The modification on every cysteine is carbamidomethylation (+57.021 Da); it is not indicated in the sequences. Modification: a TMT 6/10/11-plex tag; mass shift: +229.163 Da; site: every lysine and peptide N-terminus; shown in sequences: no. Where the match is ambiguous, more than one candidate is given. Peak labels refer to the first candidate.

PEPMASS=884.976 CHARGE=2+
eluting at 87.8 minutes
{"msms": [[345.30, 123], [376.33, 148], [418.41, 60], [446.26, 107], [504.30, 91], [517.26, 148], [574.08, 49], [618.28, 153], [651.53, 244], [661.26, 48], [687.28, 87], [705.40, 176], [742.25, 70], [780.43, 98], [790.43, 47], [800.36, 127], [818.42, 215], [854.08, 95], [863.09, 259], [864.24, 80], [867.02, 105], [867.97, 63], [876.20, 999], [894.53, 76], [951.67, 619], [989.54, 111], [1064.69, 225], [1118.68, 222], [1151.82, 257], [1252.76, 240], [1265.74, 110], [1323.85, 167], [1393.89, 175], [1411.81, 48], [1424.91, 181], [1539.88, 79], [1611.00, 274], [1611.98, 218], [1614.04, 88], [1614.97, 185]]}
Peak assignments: b1 = 345.30 | y1 = 376.33 | a2 = 418.41 | b2 = 446.26 | y2 = 504.30 | b3 = 517.26 | b4 = 618.28 | y3 = 651.53 | b5-H2O = 687.28 | b5 = 705.40 | y4 = 780.43 | a6 = 790.43 | b6-H2O = 800.36 | b6 = 818.42 | precursor-H2O^2 = 876.20 | y5 = 894.53 | y6 = 951.67 | b8 = 989.54 | y7 = 1064.69 | b9 = 1118.68 | y8 = 1151.82 | y9 = 1252.76 | b10 = 1265.74 | y10 = 1323.85 | b11 = 1393.89 | y11 = 1424.91
Peptide: DTATSLGNEFQK (confidence 99%)
PTMs: only the fixed ones
Chemical formula: C71[13C]8H127N17[15N]2O26
Monoisotopic mass: 1767.9409 Da
Source protein: Multidrug resistance-associated protein (PAPYR_4396, A0ABQ8UQM7)
Protein positions: 43-54

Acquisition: Species: Paratrimastix pyriformis. Recorded for this sample: material: cells; tmt channels: differential centrifugation subcellular fractions (LOPIT). Digested with trypsin. Acquired on Orbitrap Fusion with CID. The fragment scans are low resolution (about ±0.5 m/z).